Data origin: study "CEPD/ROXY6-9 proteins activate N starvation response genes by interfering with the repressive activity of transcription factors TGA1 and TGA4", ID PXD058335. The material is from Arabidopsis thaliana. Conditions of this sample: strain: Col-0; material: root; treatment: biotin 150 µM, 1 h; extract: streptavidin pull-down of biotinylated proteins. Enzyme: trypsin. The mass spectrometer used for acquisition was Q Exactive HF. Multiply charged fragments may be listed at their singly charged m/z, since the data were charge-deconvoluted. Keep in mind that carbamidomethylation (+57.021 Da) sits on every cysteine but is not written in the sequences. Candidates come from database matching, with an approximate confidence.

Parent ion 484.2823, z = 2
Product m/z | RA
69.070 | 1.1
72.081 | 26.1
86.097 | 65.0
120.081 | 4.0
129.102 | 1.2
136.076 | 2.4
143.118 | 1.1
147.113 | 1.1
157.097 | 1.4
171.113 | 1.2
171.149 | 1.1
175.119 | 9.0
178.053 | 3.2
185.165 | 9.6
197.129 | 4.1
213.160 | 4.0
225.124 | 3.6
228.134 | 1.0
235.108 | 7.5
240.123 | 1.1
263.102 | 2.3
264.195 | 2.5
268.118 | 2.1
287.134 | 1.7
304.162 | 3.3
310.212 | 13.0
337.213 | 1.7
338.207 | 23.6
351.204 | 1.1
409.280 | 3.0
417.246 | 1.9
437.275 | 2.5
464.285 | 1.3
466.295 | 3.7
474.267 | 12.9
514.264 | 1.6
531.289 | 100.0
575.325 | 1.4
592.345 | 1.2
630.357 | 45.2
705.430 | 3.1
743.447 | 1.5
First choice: (pyro)-QLIVGGLER (prob. 99%)
Elemental formula: C43H74N12O13; Monoisotopic mass: 966.5498 Da; Neutral mass: 966.550 Da; Order not shown by the fragments: Q1-L2
Peak labels: y_5 = 531.289; imm L/I = 86.097; y_6 = 630.357; imm V = 72.081; b_3 = 338.207; a_3 = 310.212; y_4 = 474.267; IV-28 internal = 185.165; y_1 = 175.119; a_2 = 197.129; IV internal = 213.160; b_2 = 225.124; y_2 = 304.162; a_4 = 409.280; b_4 = 437.275; y_3 = 417.246; y_2-17 = 287.134; y_5-17 = 514.264; y_7 = 743.447; VG internal = 157.097; VG-28 internal = 129.102; GL internal = 171.113; GL-28 internal = 143.118; GGL internal = 228.134